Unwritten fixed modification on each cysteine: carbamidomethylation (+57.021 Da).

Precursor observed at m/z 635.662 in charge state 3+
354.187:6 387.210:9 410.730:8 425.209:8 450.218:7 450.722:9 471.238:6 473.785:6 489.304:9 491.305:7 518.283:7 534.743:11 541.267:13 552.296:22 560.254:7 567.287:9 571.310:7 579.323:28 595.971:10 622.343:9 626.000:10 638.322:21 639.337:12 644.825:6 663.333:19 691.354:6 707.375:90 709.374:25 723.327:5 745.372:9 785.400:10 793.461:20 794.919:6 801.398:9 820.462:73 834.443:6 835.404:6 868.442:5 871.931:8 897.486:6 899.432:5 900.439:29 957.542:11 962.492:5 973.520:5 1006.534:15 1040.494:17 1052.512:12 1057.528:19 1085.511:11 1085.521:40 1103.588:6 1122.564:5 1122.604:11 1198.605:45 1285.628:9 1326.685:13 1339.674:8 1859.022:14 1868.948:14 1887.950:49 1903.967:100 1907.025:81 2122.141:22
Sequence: THITNAFNWLSMK(+86.04)QK
Estimated confidence: likely, 65%
Alternatives: THITNAFNWLSMKQK(+86.04) (unlikely, 25%)
Source protein: Pregnancy zone protein (Pzp, Q61838) | Position in protein: 1074-1088
Labelled peaks (best match):
mz,ion
489.304,y3
707.375,y5
354.187,y5++
820.462,y6
410.730,y6++
1006.534,y7
567.287,b5
638.322,b6
785.400,b7
899.432,b8
450.218,b8++
1085.521,b9
1198.605,b10
1285.628,b11
534.743,b9-NH3++

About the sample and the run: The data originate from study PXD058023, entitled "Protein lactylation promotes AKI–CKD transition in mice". Taxon: Mus musculus. Recorded for this sample: material: kidney. The peptides result from digestion with trypsin. Instrument of acquisition: timsTOF Pro. Note that fragments of known charge are reported as if singly charged.